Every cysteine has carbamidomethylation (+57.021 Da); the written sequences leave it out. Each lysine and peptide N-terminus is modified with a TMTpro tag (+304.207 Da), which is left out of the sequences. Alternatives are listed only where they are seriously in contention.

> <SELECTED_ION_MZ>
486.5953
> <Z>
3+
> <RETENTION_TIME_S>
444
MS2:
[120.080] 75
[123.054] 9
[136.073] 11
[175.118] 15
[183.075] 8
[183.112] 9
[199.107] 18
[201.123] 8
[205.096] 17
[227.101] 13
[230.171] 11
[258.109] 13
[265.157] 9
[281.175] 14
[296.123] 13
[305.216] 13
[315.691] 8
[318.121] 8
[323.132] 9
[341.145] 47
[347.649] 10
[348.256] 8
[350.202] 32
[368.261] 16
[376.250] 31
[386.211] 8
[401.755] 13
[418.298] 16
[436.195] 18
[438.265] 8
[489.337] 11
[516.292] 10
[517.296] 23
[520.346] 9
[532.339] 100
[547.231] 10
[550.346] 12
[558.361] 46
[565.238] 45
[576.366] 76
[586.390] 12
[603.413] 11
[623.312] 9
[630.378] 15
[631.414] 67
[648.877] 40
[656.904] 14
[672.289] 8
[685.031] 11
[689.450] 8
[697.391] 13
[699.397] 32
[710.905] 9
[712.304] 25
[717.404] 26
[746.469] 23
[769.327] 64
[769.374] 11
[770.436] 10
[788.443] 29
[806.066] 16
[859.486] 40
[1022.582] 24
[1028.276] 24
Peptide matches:
1) ALSIGFETCR, 0.99
Formula: C57[13C]7H105N15[15N]2O19S | Calculated mass: 1456.7669 Da | Explained intensity: 33% | Bond coverage: 8 of 9 | Protein match: CD44 antigen (CD44, P16070) | Organism: Homo sapiens
Annotated peaks:
120.080 → F immonium
175.118 → y1
318.121 → y2-NH3
347.649 → y5-H2O++
348.256 → a1
376.250 → b1
436.195 → y3
489.337 → b2
547.231 → y4-H2O
565.238 → y4
576.366 → b3
689.450 → b4
712.304 → y5
746.469 → b5
769.327 → y6
1022.582 → b7

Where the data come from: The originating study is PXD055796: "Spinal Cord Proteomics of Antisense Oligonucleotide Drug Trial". This sample is of Homo sapiens origin. Conditions of this sample: run type: fraction series; material: spinal cord tissue; extract: high-pH reversed-phase peptide fraction; fraction: 05. Proteolysis: trypsin. Fragmentation by HCD; spectra measured on Orbitrap Astral.